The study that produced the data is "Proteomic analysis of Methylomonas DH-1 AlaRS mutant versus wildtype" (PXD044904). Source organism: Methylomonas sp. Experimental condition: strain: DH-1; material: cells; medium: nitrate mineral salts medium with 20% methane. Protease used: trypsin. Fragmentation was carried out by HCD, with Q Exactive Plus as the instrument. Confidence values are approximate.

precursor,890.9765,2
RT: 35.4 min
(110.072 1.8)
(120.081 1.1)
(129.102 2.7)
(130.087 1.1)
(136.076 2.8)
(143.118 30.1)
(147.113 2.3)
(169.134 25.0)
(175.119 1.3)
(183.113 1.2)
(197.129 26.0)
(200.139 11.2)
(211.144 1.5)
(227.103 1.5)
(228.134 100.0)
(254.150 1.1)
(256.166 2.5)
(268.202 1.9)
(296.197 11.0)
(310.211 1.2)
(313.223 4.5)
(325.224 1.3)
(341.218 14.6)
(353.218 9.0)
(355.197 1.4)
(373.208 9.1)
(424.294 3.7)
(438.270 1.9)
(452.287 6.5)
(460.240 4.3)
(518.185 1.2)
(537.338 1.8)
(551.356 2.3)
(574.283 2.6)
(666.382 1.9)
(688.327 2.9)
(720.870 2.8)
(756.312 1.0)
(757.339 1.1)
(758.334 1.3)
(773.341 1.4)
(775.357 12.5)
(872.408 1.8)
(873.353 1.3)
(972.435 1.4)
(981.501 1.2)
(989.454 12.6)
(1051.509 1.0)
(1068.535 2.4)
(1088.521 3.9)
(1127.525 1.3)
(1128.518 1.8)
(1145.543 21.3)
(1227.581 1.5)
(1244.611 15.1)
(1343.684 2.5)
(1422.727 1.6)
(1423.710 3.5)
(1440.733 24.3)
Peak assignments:
147.113,y1
373.208,y3
460.240,y4
574.283,y5
688.327,y6
775.357,y7
989.454,y9
1088.521,y10
1145.543,y11
1244.611,y12
1343.684,y13
1440.733,y14
720.870,y14++
228.134,b2
341.218,b3
438.270,b4
537.338,b5
129.102,y1-H2O
130.087,y1-NH3
355.197,y3-H2O
758.334,y7-NH3
873.353,y8-NH3
972.435,y9-NH3
1127.525,y11-H2O
1128.518,y11-NH3
1227.581,y12-NH3
1422.727,y14-H2O
1423.710,y14-NH3
143.118,a1
200.139,a2
313.223,a3
169.134,internal PV-CO
197.129,internal PV
211.144,internal IP
227.103,internal PE
256.166,internal VVG
296.197,internal PVV
310.211,internal IPV
353.218,internal PVVG
452.287,internal PVVGV
551.356,internal PVVGVV
Interpretation: [+57.0215]-LGIPVVGVVDSNNSPEK
Confidence in the match: 70%
Measured neutral mass: 1779.938 Da